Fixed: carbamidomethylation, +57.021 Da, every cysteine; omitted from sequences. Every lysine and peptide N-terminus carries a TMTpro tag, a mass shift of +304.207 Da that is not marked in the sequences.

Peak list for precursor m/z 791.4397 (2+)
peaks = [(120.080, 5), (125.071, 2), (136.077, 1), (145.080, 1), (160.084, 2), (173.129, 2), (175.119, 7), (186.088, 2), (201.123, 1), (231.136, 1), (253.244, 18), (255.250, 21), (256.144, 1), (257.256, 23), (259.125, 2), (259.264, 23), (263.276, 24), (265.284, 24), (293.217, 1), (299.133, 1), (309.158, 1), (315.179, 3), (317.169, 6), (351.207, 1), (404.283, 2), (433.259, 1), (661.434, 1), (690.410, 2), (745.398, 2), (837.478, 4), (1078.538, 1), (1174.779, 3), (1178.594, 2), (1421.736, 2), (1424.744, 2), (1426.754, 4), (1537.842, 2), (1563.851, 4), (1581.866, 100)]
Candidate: VTGQFPWSSLR, probability 90%
Modified residues: only the fixed ones
Theoretical neutral mass: 1580.8636 Da
Mass error: +0.8 ppm
Bonds covered: 4 of 10
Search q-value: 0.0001
Neutral mass: 1580.865 Da
Peaks accounted for: 120.080: imm(F), 175.119: y1, 404.283: b1, 690.410: b4, 745.398: y6, 837.478: b5, 1178.594: y10, 1581.866: precursor

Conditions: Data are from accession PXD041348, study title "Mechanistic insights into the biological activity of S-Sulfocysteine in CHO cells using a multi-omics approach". Sample species: Cricetulus griseus. The sample: run type: fraction series; strain: CHO-K1 GS; material: cells; extract: tryptic peptides, high pH reversed-phase fraction; fraction: fraction 4. The digest was prepared with trypsin. Spectra from timsTOF Pro.